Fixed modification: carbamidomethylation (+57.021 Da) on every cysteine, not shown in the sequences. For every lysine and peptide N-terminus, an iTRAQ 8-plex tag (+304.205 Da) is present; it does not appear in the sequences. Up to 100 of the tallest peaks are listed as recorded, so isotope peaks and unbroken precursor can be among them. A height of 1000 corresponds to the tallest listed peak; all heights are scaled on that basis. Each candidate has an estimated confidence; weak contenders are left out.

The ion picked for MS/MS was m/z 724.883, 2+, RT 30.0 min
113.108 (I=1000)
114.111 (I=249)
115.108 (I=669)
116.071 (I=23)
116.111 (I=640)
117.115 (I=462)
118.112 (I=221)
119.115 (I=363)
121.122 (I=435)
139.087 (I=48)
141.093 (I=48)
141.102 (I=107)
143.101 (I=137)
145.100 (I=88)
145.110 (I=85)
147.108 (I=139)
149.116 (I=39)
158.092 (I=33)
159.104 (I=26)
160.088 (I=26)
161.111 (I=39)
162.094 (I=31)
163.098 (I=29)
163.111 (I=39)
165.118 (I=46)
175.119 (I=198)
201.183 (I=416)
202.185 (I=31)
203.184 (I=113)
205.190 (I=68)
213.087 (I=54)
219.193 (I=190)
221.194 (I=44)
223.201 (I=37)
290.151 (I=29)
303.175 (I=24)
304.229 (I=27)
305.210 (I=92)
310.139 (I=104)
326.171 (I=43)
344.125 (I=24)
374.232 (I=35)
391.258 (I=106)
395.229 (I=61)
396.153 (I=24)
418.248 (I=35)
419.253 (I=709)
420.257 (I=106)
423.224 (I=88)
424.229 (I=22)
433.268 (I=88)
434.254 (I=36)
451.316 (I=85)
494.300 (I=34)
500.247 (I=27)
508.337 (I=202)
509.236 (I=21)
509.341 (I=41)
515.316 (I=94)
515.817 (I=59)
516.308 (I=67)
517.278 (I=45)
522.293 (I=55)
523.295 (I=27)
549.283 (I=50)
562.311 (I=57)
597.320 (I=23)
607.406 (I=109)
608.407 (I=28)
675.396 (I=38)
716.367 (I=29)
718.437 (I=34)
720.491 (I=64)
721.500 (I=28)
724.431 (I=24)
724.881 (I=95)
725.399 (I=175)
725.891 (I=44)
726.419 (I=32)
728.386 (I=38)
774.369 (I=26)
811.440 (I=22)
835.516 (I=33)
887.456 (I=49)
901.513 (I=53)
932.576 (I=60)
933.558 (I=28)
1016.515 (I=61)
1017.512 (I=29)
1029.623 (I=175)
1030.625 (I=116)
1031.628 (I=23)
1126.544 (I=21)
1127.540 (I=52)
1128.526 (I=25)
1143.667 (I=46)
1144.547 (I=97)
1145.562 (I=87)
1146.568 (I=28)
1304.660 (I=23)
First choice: QELQELNDR (confidence 90%)
Mods: only the fixed ones; Molecular formula: C53[13C]7H101N18[15N]O22; Cleavages seen: 6 of 8; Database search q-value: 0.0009; Protein match: Peripherin (PRPH, P41219); Residues: 99-107; Species: Homo sapiens; Neutral mass: 1447.751 Da; Residues whose order the peaks leave open: Q4-E5, L6-N7
Annotation: {"113.11": "reporter ion", "115.11": "reporter ion", "116.11": "reporter ion", "117.12": "reporter ion", "121.12": "reporter ion", "119.12": "reporter ion", "114.11": "reporter ion", "118.11": "reporter ion", "175.12": "y1", "724.88": "prec²⁺", "305.21": "intact tag", "433.27": "b1", "1016.52": "y8", "562.31": "b2", "887.46": "y7", "517.28": "y4", "675.40": "b3", "158.09": "y1-NH3", "716.37": "prec-NH3²⁺", "1017.51": "y8+i", "290.15": "y2", "500.25": "y4-NH3", "774.37": "y6"}

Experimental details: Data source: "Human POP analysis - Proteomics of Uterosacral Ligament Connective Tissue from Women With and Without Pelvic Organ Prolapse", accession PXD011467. The sample comes from Homo sapiens. Sample details: material: uterosacral ligament connective tissue. Protease: trypsin. The experiment used Q Exactive as its mass spectrometer.